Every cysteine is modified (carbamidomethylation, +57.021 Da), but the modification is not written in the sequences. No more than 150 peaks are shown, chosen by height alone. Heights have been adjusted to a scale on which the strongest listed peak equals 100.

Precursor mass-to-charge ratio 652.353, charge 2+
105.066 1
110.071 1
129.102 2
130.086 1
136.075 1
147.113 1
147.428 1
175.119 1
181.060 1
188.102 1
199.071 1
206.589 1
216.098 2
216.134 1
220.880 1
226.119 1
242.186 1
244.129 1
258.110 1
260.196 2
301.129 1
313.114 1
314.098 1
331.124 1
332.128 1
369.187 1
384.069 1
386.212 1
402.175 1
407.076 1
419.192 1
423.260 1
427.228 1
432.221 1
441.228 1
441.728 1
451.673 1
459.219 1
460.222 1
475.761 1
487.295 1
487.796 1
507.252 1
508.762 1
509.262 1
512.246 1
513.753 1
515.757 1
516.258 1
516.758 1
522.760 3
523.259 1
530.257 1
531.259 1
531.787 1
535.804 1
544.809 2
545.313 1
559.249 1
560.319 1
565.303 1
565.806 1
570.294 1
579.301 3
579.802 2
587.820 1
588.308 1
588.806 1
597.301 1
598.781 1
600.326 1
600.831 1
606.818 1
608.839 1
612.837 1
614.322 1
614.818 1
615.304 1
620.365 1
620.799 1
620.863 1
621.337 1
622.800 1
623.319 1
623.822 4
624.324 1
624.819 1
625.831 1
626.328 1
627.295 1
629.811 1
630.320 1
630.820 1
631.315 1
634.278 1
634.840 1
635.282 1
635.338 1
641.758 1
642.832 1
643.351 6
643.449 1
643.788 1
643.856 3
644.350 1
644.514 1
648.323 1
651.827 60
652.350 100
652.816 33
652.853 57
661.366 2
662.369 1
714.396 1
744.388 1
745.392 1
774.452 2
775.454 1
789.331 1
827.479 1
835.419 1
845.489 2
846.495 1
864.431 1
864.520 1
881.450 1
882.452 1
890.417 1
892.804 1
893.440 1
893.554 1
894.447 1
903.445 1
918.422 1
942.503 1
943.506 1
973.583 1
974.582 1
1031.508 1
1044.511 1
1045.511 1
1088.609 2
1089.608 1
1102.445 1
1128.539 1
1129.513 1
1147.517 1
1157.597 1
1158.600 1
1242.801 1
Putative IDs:
- SQDKAITHYLK (confidence 99%)
Mods: none; Calculated monoisotopic mass: 1302.6932 Da; Share of listed intensity explained: 60%; Bond coverage: 10 of 10; Observed mass: 1302.691 Da
Annotation: imm(H) = 110.07 | y_1-H2O = 129.10 | y_1-NH3 = 130.09 | imm(Y) = 136.08 | y_1 = 147.11 | a_2 = 188.10 | b_2-NH3 = 199.07 | b_2 = 216.10 | internal-DK-CO = 216.13 | y_2-H2O = 242.19 | internal-DK = 244.13 | y_2 = 260.20 | internal-HY = 301.13 | b_3-H2O = 313.11 | b_3-NH3 = 314.10 | b_3 = 331.12 | b_3 isotope = 332.13 | internal-THY = 402.18 | y_3 = 423.26 | b_8-H2O++ = 432.22 | b_8++ = 441.23 | b_8++ isotope = 441.73 | b_4 = 459.22 | b_4 isotope = 460.22 | y_8++ = 487.30 | y_8++ isotope = 487.80 | b_5-H2O = 512.25 | b_9-H2O++ = 513.75 | b_9++ = 522.76 | b_9++ isotope = 523.26 | b_5 = 530.26 | b_5 isotope = 531.26 | y_9-H2O++ = 535.80 | y_9++ = 544.81 | y_9++ isotope = 545.31 | y_4 = 560.32 | b_10-H2O++ = 570.29 | b_10++ = 579.30 | b_10++ isotope = 579.80 | y_10-NH3++ = 600.33 | y_10-NH3++ isotope = 600.83 | y_10++ = 608.84 | prec++ = 652.35 | prec++ isotope = 652.85 | y_5 = 661.37 | y_5 isotope = 662.37 | b_7 = 744.39 | b_7 isotope = 745.39 | y_6 = 774.45 | y_6 isotope = 775.45 | y_7-H2O = 827.48 | y_7 = 845.49 | y_7 isotope = 846.50 | b_8 = 881.45 | b_8 isotope = 882.45 | y_8 = 973.58 | y_8 isotope = 974.58 | b_9 = 1044.51 | b_9 isotope = 1045.51 | y_9 = 1088.61 | y_9 isotope = 1089.61 | b_10 = 1157.60 | b_10 isotope = 1158.60

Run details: Experimental condition: run type: standard. MS2 fragmentation method: HCD. No biological sample was used; the peptides were synthesised.